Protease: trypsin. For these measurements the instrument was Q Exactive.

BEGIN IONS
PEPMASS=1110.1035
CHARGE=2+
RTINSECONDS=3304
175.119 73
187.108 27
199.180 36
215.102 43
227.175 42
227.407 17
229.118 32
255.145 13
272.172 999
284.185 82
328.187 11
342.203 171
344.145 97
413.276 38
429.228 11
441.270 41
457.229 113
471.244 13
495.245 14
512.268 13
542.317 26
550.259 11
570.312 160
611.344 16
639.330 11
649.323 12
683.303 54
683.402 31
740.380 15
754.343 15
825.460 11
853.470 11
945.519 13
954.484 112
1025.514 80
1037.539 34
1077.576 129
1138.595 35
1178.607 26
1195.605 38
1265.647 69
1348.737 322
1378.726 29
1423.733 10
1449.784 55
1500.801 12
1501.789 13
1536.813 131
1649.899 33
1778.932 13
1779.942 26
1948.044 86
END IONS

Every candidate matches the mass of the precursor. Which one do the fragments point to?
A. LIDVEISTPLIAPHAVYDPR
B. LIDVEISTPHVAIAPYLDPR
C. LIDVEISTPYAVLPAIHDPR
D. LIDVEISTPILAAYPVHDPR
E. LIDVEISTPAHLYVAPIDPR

Option A.

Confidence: 0.99
Assignments:
ion	m/z
y2	272.172
y12	1348.737
b3	342.203
b5	570.312
y14	1536.813
int(IDVE)	457.229
y8	954.484
int(DVE)	344.145
b18	1948.044
y9	1025.514
y1	175.119
y13	1449.784
int(DV)	215.102
b2	227.175
b4	441.270
a4	413.276
a2	199.180
y10	1138.595
y15	1649.899
int(ID)	229.118
b6	683.402
int(DV-CO)	187.108
a5	542.317
y16 13C	1779.942
y2-NH3	255.145
y16	1778.932
y5	649.323
y15(2+)	825.460
int(IDV)	328.187
b8-H2O	853.470
y4	550.259